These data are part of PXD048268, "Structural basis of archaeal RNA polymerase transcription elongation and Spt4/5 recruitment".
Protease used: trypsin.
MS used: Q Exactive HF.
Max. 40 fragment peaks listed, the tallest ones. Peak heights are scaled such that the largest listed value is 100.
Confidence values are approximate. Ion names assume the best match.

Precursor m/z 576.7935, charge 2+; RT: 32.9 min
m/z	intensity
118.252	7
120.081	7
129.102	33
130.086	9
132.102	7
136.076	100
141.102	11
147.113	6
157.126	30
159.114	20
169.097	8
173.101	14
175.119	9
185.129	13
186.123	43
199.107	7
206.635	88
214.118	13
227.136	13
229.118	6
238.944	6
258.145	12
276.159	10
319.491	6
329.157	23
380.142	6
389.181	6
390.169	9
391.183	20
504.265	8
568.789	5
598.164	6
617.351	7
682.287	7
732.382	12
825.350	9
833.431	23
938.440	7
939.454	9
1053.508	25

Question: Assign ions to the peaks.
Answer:
mz,ion
136.076,Imm-Y
129.102,a2
1053.508,y9
833.431,y7
391.183,y3
732.382,y6
258.145,y2-H2O
276.159,y2
130.086,y1-NH3
504.265,y4
617.351,y5
147.113,y1
229.118,int(DI)

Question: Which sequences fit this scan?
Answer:
1) VGYTDILDEK (99%)

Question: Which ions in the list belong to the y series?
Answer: y1, y2, y3, y4, y5, y6, y7 and y9.

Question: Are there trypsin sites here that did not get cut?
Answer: Missed cleavages: none.

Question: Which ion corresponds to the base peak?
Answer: m/z 136.076: Imm-Y, the immonium ion of tyrosine.

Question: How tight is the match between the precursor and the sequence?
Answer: Referenced to the computed m/z of 576.7928, the error is +1.2 ppm.